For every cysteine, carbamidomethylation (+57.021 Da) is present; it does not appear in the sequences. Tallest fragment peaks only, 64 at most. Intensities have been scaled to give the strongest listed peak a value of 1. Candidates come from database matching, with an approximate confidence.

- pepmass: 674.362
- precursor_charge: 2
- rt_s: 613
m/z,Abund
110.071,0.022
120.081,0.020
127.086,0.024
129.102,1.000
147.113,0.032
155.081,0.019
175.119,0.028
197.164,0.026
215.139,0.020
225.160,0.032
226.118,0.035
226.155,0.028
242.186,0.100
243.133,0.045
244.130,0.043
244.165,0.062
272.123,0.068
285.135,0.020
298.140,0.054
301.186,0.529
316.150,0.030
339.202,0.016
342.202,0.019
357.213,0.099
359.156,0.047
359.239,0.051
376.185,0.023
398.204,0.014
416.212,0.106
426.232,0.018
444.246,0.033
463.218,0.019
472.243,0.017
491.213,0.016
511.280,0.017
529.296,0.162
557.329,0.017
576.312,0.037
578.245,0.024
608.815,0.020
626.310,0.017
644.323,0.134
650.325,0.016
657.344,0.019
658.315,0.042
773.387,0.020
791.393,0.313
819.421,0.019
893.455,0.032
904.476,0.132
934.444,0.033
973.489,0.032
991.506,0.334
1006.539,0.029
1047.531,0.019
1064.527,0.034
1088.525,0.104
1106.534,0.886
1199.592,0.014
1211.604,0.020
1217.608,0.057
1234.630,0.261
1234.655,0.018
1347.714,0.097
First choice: LKDSLFDLDGPK - possible; else LKDSLFDIDGPK - possible
Observed mass: 1346.709 Da
Fragment assignments (top candidate): 120.081 imm F | 127.086 internal-GP-CO | 129.102 y1-H2O+ | 147.113 y1+ | 155.081 internal-GP | 225.160 b2-NH3+ | 226.155 y2-H2O+ | 242.186 b2+ | 244.130 internal-KD | 244.165 y2+ | 298.140 internal-DSL-H2O | 301.186 y3+ | 316.150 internal-DSL | 339.202 b3-H2O+ | 357.213 b3+ | 376.185 internal-LFD | 398.204 y4-H2O+ | 416.212 y4+ | 426.232 b4-H2O+ | 444.246 b4+ | 463.218 internal-DSLF | 491.213 internal-FDLD | 529.296 y5+ | 557.329 b5+ | 608.815 y11-H2O++ | 626.310 y6-H2O+ | 644.323 y6+ | 773.387 y7-H2O+ | 791.393 y7+ | 819.421 b7+ | 904.476 y8+ | 973.489 y9-H2O+ | 991.506 y9+ | 1047.531 b9+ | 1088.525 y10-H2O+ | 1106.534 y10+ | 1217.608 y11-NH3+ | 1234.630 y11+ | 1347.714 parent+

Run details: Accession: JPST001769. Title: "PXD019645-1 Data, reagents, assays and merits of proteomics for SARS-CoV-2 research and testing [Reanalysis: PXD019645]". The peptides result from digestion with trypsin. Instrument | Orbitrap Fusion Lumos.